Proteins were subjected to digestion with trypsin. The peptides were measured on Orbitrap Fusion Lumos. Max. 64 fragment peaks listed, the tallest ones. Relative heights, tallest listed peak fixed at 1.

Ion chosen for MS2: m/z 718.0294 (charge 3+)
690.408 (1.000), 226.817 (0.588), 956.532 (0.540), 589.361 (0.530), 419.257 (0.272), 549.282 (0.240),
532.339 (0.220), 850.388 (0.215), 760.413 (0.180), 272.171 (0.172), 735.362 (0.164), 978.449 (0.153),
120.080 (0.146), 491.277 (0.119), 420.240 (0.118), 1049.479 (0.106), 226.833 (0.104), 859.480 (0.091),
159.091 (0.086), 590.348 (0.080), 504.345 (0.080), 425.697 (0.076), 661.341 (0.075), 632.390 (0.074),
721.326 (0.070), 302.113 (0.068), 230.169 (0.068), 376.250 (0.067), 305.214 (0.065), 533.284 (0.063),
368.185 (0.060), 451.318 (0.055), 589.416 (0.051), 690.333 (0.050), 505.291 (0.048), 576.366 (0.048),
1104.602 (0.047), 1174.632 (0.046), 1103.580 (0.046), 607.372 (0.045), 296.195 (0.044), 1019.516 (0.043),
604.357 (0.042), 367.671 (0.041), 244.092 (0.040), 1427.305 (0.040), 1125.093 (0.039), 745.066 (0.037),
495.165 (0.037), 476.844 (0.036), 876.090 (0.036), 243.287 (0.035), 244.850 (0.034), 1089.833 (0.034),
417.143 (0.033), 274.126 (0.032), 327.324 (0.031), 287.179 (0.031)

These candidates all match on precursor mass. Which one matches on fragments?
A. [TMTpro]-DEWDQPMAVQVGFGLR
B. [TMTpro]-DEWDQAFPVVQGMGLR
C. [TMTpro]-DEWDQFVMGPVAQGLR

Candidate B.

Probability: 99%
Peak labels: [(533.284, "y5"), (661.341, "y6"), (760.413, "y7"), (859.480, "y8"), (956.532, "y9"), (1174.632, "y11"), (420.240, "b1"), (549.282, "b2"), (735.362, "b3"), (850.388, "b4"), (978.449, "b5"), (1049.479, "b6"), (296.195, "int(PVV)"), (120.080, "imm. F"), (159.091, "imm. W"), (305.214, "intact tag")]